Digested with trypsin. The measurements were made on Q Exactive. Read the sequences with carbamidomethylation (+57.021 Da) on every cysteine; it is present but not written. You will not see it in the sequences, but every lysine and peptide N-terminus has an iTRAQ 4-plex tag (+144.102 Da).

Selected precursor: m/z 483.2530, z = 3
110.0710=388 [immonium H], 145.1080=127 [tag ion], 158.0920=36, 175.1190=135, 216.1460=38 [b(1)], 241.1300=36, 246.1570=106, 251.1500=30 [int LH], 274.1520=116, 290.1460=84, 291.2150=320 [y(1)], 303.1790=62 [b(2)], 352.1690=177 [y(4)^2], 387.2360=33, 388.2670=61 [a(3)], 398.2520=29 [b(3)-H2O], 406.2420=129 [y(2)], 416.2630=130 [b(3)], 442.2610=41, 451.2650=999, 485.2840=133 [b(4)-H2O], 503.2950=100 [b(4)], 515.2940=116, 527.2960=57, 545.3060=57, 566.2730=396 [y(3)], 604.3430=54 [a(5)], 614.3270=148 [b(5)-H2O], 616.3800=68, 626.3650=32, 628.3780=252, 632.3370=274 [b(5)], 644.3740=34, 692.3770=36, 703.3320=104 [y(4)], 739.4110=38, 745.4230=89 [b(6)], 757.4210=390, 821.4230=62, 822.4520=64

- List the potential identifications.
  ASLSELHCDK
Probability correct: 0.99
Also possible: nothing close

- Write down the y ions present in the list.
  y1, y2, y3 and y4.

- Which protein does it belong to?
  Hemoglobin subunit beta-2 (Hbb-b2, P02089), residues 87 to 96 (other genes whose proteins hold it: 6).